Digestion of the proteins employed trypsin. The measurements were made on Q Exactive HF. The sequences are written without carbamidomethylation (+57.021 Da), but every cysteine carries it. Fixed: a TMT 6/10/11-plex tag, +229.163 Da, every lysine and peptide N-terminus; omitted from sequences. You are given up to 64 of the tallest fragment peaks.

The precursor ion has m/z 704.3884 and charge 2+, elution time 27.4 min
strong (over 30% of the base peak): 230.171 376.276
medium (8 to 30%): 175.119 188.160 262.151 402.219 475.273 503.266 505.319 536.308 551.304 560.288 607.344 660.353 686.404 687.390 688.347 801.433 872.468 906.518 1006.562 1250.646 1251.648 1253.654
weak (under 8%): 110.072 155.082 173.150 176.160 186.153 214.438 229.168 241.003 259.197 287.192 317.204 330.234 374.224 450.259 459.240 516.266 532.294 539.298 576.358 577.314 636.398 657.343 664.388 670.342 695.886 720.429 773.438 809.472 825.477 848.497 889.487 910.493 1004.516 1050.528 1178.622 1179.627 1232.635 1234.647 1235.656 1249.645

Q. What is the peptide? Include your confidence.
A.
  GDGTQLACK [99%]

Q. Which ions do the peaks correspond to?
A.
  230.171 cleaved tag
  376.276 y1
  688.347 b5
  402.219 b2
  536.308 y2
  607.344 y3
  801.433 b6
  872.468 b7
  660.353 a5
  560.288 b4
  475.273 y6^2+
  1006.562 y7
  720.429 y4
  773.438 a6
  532.294 a4
  287.192 b1
  459.240 b3
  259.197 a1
  374.224 a2
  670.342 b5-H2O

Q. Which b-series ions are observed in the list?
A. b1, b2, b3, b4, b5, b6 and b7.

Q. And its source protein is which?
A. Titin (Ttn, A2ASS6), residues 5202 to 5210.

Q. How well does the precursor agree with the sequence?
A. The error is +2.1 ppm, given a calculated m/z of 704.3869.